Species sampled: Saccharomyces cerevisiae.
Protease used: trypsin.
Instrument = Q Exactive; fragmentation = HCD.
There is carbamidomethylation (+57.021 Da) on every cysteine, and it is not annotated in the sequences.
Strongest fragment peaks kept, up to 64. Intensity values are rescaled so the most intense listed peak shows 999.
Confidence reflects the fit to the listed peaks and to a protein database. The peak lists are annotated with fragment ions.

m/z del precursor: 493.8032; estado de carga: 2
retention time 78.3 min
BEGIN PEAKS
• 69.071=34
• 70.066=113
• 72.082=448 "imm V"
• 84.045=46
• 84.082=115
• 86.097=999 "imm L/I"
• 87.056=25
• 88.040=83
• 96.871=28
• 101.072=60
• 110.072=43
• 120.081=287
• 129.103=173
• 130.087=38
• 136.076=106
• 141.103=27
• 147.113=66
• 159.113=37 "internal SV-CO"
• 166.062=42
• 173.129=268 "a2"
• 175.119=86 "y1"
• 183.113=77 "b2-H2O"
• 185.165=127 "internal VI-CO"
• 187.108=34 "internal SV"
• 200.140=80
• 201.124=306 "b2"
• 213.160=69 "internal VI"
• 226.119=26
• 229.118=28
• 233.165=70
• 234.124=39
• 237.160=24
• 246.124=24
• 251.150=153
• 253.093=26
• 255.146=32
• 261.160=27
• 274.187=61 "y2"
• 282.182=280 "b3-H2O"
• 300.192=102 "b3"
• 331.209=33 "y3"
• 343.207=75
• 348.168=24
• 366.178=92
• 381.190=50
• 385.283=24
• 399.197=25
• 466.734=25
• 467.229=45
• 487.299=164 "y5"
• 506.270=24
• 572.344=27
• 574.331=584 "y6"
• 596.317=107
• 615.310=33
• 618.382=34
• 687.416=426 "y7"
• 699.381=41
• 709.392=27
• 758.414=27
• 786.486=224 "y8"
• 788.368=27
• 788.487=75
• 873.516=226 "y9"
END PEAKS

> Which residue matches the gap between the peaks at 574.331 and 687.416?
A gap of 113.085 fits leucine or isoleucine (L/I), residue mass 113.084.

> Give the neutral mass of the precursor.
Subtract 1.00728 from the m/z and multiply the result by 2: 985.592 Da.

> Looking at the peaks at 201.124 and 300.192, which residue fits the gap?
Observed difference: 99.068. Matching residue: valine (V). Residue mass: 99.068.

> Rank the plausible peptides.
ISVISGVGVR 0.99

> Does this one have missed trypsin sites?
No site was missed.

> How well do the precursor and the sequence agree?
The expected m/z is 493.8033, making the error -0.2 ppm.

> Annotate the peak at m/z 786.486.
At m/z 786.486: y8, corresponding to the last 8 residues (VISGVGVR), charge 1+.

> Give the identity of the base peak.
That peak, m/z 86.097, is imm L/I: the immonium ion of leucine or isoleucine.